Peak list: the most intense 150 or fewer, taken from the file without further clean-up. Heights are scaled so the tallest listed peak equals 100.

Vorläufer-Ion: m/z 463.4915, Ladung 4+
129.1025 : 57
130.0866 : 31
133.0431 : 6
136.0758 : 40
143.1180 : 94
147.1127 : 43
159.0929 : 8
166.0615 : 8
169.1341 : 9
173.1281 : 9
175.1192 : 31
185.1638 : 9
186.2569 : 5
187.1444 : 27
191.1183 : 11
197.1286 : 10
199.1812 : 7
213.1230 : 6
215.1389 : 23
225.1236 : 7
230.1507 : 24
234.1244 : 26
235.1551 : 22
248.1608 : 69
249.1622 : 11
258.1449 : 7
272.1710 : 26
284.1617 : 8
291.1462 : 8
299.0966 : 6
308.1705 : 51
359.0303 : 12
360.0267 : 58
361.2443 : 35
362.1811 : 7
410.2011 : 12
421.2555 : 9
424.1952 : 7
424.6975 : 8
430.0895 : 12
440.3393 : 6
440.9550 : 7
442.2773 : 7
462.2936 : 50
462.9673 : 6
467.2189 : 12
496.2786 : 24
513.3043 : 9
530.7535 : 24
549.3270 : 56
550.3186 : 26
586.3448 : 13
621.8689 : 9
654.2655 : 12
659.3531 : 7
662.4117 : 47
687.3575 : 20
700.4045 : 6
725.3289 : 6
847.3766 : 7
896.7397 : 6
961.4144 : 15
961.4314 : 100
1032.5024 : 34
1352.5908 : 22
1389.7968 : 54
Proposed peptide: [Carbamidomethyl]-LHLEHC[Carbamidomethyl]NVELSTLTK (65%); or LH[Carbamidomethyl]LEHC[Carbamidomethyl]NVELSTLTK (5%)
Neutral mass: 1849.937 Da
Labelled peaks for the leading candidate: 147.11 [y1], 248.16 [y2], 361.24 [y3], 549.33 [y5], 662.41 [y6], 308.17 [b2], 421.26 [b3], 687.36 [b5], 424.20 [b6++], 961.43 [b7], 530.75 [b8++], 129.10 [y1-H2O], 130.09 [y1-NH3], 230.15 [y2-H2O], 143.12 [a1], 187.14 [internal TL-CO], 197.13 [internal TL-H2O], 215.14 [internal TL], 133.04 [imm(C(cam))], 249.16 [y2 isotope]

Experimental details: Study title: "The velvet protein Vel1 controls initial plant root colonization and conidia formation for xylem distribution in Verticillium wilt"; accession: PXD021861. The sample was prepared from Verticillium dahliae JR2. Conditions of this sample: strain: JR2; material: mycelium; medium: potato dextrose medium; time: 72 h growth; extract: GFP-Trap affinity pull-down. Enzyme used for proteolysis: trypsin. These spectra were measured on Q Exactive HF. Multiply charged fragments may be listed at their singly charged m/z, since the data were charge-deconvoluted.